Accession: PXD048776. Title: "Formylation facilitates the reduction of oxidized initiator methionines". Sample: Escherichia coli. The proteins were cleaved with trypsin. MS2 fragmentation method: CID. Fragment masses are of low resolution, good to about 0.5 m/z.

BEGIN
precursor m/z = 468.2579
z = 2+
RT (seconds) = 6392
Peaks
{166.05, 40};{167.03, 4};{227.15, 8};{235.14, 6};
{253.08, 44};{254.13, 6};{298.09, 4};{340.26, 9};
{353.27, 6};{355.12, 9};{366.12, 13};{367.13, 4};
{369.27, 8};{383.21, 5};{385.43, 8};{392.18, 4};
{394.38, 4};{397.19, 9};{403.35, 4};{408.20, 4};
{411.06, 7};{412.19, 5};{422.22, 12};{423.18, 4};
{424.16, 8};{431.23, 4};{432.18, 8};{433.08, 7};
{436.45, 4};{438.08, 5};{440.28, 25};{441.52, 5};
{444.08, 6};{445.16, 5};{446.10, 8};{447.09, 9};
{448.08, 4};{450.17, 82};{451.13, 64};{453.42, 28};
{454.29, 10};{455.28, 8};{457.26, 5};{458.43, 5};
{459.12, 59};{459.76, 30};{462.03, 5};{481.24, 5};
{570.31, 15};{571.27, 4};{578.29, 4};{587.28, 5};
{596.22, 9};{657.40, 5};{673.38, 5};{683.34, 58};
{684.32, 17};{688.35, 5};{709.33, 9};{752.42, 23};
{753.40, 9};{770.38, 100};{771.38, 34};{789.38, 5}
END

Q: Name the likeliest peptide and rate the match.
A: LLIDDLSF
Estimated confidence: 99%

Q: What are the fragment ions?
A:
166.05,y1
253.08,y2
366.12,y3
481.24,y4
596.22,y5
709.33,y6
227.15,b2
340.26,b3
455.28,b4
570.31,b5
683.34,b6
770.38,b7
235.14,y2-H2O
578.29,y5-H2O
752.42,b7-H2O
459.12,precursor-H2O++
367.13,y3 M+1
571.27,b5 M+1
684.32,b6 M+1
753.40,b7-H2O M+1
771.38,b7 M+1

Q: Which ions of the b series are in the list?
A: b2, b3, b4, b5, b6 and b7.